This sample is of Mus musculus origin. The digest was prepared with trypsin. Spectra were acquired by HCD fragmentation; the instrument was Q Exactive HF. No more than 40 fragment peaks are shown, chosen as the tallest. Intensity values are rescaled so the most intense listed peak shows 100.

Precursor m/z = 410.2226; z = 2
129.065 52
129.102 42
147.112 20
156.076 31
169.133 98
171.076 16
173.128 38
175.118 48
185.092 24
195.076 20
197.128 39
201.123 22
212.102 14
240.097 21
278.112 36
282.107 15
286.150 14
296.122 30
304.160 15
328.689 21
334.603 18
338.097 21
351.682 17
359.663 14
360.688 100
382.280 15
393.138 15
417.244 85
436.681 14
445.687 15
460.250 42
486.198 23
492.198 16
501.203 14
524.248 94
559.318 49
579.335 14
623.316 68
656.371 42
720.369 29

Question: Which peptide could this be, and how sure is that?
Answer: VPVTM(ox)TR (95%)

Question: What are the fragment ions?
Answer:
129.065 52 ?
129.102 42 ?
147.112 20 ?
156.076 31 ?
169.133 98 a(2)
171.076 16 ?
173.128 38 ?
175.118 48 y(1)
185.092 24 ?
195.076 20 ?
197.128 39 b(2)
201.123 22 ?
212.102 14 ?
240.097 21 ?
278.112 36 ?
282.107 15 ?
286.150 14 ?
296.122 30 ?
304.160 15 ?
328.689 21 y(6)-64^2
334.603 18 ?
338.097 21 ?
351.682 17 y(6)-18^2
359.663 14 ?
360.688 100 y(6)^2
382.280 15 ?
393.138 15 ?
417.244 85 ?
436.681 14 ?
445.687 15 ?
460.250 42 y(4)-64
486.198 23 ?
492.198 16 ?
501.203 14 ?
524.248 94 y(4)
559.318 49 y(5)-64
579.335 14 ?
623.316 68 y(5)
656.371 42 y(6)-64
720.369 29 y(6)

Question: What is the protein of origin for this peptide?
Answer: Titin (Ttn, A2ASS6), residues 31773 to 31779.

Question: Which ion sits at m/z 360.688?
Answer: At m/z 360.688: y(6)^2, corresponding to the last 6 residues (PVTMTR), charge 2+.

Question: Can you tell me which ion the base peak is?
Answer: Peak m/z 360.688 -> y(6)^2: the last 6 residues (PVTMTR), charge 2+.